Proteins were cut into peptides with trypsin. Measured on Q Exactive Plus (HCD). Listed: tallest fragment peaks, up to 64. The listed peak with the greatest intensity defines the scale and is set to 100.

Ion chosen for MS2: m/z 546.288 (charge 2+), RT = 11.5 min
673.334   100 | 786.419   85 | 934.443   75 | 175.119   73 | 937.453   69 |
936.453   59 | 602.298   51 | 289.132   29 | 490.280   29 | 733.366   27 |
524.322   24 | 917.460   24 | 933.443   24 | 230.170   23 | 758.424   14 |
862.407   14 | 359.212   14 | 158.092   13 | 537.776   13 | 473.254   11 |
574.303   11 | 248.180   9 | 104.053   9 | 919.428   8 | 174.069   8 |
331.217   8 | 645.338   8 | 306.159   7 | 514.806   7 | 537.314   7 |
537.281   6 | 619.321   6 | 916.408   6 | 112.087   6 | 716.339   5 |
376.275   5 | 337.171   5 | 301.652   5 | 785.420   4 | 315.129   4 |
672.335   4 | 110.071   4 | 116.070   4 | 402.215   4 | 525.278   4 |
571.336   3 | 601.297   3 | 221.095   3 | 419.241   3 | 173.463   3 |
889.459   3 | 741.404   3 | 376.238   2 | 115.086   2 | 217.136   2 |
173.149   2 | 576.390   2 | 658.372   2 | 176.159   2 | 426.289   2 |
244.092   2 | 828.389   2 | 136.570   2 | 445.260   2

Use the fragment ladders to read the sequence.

With m/z 546.288 and charge 2+, the precursor has a neutral mass of 1090.561 Da.

The y-ion series, read from the C-terminus, with a start of 19.018 (water plus a proton):
y1 175.119: +156.101 = R
y2 306.159: +131.040 = M
y3 419.241: +113.082 = L/I
y4 490.280: +71.039 = A
y5 619.321: +129.041 = E
y6 733.366: +114.045 = N
The last y ion falls 358.20 short of MH+, which corresponds to E with the terminal +229.16

The b ions, taken from the N-terminus, build up from a proton (1.007):
b1 359.212: +358.205 = E with the terminal +229.16
b2 473.254: +114.042 = N
b3 602.298: +129.044 = E
b4 673.334: +71.036 = A
b5 786.419: +113.085 = L/I
b6 917.460: +131.041 = M
Gap from the last b ion to MH+ - H2O: 156.10 = R

The spectrum matches [TMT6plex]-ENEAIMR, whose calculated mass is 1090.564 Da. Telling L from I takes more than these masses.

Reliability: high, 99%
Fragment assignments: 175.119 (y1), 306.159 (y2), 419.241 (y3), 490.280 (y4), 619.321 (y5), 733.366 (y6), 359.212 (b1), 473.254 (b2), 602.298 (b3), 673.334 (b4), 786.419 (b5), 917.460 (b6), 158.092 (y1-NH3), 289.132 (y2-NH3), 402.215 (y3-NH3), 301.652 (y5-NH3++), 716.339 (y6-NH3), 331.217 (a1), 445.260 (a2), 574.303 (a3), 645.338 (a4), 758.424 (a5), 889.459 (a6), 537.281 (parent-H2O++), 537.776 (parent-NH3++), 244.092 (internal NE), 315.129 (internal NEA), 104.053 (M immonium), 112.087 (R-NH3 immonium), 230.170 (intact tag)